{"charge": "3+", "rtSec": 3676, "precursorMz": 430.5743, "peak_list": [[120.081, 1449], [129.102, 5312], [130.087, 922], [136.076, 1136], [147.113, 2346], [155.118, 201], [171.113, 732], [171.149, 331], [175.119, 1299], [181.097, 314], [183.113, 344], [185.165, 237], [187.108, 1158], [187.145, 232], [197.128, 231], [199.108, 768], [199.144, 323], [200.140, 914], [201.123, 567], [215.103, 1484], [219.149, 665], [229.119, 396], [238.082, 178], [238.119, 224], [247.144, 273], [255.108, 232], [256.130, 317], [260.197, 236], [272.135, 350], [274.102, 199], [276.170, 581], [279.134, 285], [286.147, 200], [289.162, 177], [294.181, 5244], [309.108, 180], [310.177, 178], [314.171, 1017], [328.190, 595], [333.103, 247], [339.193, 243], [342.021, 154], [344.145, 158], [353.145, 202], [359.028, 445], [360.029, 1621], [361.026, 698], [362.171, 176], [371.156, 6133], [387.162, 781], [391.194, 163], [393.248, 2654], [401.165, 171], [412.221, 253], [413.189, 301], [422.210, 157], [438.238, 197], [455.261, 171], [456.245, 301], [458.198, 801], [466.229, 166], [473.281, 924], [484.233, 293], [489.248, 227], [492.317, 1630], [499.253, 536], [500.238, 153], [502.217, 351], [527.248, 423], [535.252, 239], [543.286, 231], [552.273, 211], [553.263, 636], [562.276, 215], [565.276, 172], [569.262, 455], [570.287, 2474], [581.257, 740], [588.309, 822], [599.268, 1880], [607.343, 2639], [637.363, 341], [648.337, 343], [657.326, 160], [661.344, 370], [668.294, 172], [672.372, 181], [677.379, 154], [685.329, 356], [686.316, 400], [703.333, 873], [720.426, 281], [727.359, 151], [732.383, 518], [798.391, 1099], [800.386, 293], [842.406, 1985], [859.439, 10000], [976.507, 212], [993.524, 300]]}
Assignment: AKPTGDLDVVFK (0.99)
Mods: none
Monoisotopic mass: 1288.7027 Da
Bond coverage: 9 of 11
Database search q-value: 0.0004
Protein: 27 kDa hemolymph protein (g.678, A0A1B6GKM1)
Residues: 106-117
Precursor neutral mass: 1288.701 Da
Peaks accounted for: 147.113 y1, 294.181 y2, 393.248 y3, 197.128 y3^2+, 492.317 y4, 607.343 y5, 720.426 y6, 993.524 y9, 200.140 b2, 455.261 b5, 570.287 b6, 798.391 b8, 129.102 y1-H2O, 130.087 y1-NH3, 276.170 y2-H2O, 976.507 y9-NH3, 183.113 b2-NH3, 438.238 b5-NH3, 552.273 b6-H2O, 553.263 b6-NH3, 391.194 b8-NH3^2+, 238.119 int. PTG-H2O, 256.130 int. PTG, 274.102 int. TGD, 314.171 int. DVV, 344.145 int. DLD, 371.156 int. PTGD, 401.165 int. GDLD, 599.268 int. PTGDLD, 120.081 immonium F

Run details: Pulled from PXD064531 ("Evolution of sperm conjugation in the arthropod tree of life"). Recorded for this sample: organism: Cuerna striata; material: spermatostyles (pooled from several males); extract: SDS-PAGE gel slice, in-gel tryptic digest; fraction: gel slice 2. The digestion used trypsin. Measured on Orbitrap Fusion Lumos.